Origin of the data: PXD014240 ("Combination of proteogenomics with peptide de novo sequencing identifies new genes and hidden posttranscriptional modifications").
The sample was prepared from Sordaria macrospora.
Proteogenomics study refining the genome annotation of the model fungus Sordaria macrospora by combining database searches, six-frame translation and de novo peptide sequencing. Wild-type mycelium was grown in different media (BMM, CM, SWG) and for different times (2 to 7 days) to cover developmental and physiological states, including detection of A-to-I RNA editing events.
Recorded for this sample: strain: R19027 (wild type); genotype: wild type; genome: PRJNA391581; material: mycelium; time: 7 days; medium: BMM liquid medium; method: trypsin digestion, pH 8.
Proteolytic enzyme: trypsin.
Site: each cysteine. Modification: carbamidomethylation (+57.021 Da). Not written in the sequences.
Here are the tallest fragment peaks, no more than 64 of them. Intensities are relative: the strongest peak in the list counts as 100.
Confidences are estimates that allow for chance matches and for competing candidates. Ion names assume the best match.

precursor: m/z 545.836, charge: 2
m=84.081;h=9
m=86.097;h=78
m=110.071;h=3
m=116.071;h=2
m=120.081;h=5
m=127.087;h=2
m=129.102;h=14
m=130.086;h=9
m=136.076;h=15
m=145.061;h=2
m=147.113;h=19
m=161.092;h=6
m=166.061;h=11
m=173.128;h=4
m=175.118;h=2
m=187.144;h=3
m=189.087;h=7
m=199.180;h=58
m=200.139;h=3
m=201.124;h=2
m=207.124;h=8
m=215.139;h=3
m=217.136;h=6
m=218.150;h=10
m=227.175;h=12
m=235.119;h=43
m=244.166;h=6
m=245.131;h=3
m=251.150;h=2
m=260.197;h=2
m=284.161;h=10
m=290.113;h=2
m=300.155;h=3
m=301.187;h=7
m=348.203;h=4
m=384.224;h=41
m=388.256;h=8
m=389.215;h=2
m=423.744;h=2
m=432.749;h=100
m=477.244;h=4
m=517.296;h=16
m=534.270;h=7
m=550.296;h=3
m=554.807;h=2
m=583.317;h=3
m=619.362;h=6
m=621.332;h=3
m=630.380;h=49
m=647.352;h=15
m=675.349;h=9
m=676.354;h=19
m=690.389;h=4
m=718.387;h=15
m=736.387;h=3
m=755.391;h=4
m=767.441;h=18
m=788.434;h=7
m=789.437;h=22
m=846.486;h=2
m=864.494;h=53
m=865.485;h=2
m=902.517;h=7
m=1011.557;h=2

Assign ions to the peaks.
y1: 147.113
y2: 218.150
y4: 388.256
y5: 517.296
y6: 630.380
y7: 767.441
y7^2+: 384.224
y8: 864.494
y8^2+: 432.749
b2: 227.175
y1-18: 129.102
y1-17: 130.086
y2-18: 200.139
y2-17: 201.124
y8-18: 846.486
y8-18^2+: 423.744
a2: 199.180
internal PH-28: 207.124
internal PH: 235.119
internal HI: 251.150
internal IEG: 300.155
internal LPH: 348.203
internal PHIE: 477.244
internal PHIEG: 534.270
internal PHIEGL: 647.352
Imm-K-17: 84.081
Imm-L/I: 86.097
Imm-H: 110.071

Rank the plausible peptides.
#1 LLPHIEGLAK 99%

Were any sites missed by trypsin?
Missed sites: 0.

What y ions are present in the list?
y1, y2, y4, y5, y6, y7 and y8.

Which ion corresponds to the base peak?
mz=432.749; ion=y8^2+; description=the last 8 residues (PHIEGLAK), charge 2+